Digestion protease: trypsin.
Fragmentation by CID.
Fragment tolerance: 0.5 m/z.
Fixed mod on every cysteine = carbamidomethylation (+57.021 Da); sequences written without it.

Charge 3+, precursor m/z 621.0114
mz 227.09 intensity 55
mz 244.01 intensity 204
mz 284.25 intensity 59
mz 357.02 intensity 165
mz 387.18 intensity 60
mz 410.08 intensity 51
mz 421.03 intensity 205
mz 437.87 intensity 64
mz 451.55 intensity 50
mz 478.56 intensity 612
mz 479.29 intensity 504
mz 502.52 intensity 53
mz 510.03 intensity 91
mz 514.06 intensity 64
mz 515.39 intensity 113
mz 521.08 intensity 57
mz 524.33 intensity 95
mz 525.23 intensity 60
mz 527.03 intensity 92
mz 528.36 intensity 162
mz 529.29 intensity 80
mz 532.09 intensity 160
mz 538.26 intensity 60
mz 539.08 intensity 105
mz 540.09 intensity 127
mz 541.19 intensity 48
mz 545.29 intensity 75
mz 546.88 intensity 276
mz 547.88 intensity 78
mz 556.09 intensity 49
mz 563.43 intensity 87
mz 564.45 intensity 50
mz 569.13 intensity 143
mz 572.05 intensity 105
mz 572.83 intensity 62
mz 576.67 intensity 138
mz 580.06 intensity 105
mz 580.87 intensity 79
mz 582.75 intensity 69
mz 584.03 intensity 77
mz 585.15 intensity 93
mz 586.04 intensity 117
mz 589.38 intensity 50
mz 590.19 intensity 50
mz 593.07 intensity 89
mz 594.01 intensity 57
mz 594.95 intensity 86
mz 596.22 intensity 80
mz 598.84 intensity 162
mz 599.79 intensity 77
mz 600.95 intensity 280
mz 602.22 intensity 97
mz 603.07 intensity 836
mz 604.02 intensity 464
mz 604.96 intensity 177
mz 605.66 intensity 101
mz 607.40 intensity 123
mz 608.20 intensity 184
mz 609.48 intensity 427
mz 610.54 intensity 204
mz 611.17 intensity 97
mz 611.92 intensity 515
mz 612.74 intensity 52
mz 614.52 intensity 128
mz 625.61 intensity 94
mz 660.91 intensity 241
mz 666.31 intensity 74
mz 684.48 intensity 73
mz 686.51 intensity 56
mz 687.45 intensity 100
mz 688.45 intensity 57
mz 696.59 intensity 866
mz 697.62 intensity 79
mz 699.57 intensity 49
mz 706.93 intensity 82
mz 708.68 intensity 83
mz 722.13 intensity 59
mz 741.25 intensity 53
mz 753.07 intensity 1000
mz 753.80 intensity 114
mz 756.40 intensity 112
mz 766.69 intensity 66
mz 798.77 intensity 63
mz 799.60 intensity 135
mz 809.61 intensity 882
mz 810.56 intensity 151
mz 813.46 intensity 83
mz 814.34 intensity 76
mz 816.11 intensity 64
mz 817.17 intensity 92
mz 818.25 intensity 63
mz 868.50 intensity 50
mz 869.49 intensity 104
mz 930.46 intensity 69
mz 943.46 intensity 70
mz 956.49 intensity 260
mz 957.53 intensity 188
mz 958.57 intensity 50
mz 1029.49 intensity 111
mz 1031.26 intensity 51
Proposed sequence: DQLLALDPLDKDHVIR [low]; or DQLIALDPLDKDHVIR [low]
Precursor neutral mass: 1860.012 Da
Interpreted peaks (top candidate): 753.07 y13++; 809.61 y14++; 696.59 y12++; 603.07 b11-H2O++; 611.92 b11++; 546.88 y9++; 244.01 b2; 357.02 b3; 524.33 y4; 387.18 y3; 227.09 b2-NH3